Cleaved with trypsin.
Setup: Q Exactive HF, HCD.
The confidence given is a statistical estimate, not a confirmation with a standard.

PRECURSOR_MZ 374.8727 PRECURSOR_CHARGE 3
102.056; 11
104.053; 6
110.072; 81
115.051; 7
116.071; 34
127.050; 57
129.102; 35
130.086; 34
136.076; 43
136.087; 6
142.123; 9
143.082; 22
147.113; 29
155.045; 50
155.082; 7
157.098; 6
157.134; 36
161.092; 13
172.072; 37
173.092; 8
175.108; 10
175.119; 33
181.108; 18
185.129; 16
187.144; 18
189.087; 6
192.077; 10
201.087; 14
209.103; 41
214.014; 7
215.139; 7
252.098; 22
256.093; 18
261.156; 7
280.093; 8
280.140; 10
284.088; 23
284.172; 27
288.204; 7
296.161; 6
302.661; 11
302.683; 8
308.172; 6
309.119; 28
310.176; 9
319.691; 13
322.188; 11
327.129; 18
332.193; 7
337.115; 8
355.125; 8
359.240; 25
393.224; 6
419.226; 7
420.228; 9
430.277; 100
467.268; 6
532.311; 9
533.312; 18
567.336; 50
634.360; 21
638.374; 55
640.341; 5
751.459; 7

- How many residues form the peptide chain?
  The peptide has 11 residues.

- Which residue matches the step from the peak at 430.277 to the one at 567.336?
  It works out to 137.059, which fits histidine (H) (residue mass 137.059).

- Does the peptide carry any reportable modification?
  No modification to report.

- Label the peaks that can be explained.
  y1 +R 175.119
y2 +I 288.204
y3 +A 359.240
y4 +A 430.277
y5 +H 567.336
y5^2 284.172
y6 +A 638.374
y6^2 319.691
y7 +I 751.459
b2 +GN 172.072
y9-H2O^2 467.268
b2-NH3 155.045
b3-NH3 284.088
b4-NH3 355.125
internal-AA 143.082
internal-AI-CO 157.134
internal-EA-CO 173.092
internal-AH-CO 181.108
internal-AI 185.129
internal-EA 201.087
internal-AH 209.103
internal-AHA 280.140
internal-IAH 322.188
internal-AIAH 393.224
imm E 102.056
imm H 110.072

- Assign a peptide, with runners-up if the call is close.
  GNEAIAHAAIR
Match confidence: 99%

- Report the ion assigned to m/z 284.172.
  The identity of the m/z 284.172 peak is y5^2: the last 5 residues (HAAIR), charge 2+.

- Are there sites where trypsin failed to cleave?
  No.